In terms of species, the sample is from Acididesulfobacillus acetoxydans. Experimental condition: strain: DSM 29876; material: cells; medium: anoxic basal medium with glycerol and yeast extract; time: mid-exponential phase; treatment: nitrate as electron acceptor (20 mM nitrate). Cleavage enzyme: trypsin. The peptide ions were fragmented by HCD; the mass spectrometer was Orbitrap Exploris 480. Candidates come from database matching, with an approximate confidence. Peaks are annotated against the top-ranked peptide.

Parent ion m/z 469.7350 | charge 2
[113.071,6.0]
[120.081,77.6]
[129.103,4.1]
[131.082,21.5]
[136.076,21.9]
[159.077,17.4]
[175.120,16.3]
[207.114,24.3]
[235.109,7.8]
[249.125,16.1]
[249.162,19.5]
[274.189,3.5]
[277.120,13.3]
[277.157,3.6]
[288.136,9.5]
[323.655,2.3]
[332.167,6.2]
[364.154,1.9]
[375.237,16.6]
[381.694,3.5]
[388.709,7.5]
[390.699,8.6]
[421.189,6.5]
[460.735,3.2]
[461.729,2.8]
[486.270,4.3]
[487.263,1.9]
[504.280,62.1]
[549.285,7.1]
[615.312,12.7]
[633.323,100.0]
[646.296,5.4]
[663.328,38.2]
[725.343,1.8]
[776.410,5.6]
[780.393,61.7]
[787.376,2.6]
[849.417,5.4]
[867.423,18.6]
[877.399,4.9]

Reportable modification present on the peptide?
No, nothing to report.

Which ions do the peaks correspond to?
y1 (175.120) | y2 (274.189) | y3 (375.237) | y4 (504.280) | y5 (633.323) | y6 (780.393) | y6++ (390.699) | y7 (867.423) | b2 (159.077) | y4-H2O (486.270) | y5-H2O (615.312) | y6-H2O++ (381.694) | y7-H2O (849.417) | b3-H2O (288.136) | a2 (131.082) | SF-CO internal (207.114) | SF internal (235.109) | FE-CO internal (249.125) | FE internal (277.120) | SFE internal (364.154) | imm(F) (120.081)

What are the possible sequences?
* ASFEETVR	99%

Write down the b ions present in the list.
b2.

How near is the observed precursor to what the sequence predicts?
The mass error is +5.3 ppm, as the calculated m/z is 469.7325.

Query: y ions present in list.
y1, y2, y3, y4, y5, y6 and y7.

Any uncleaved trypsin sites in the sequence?
Missed sites: 0.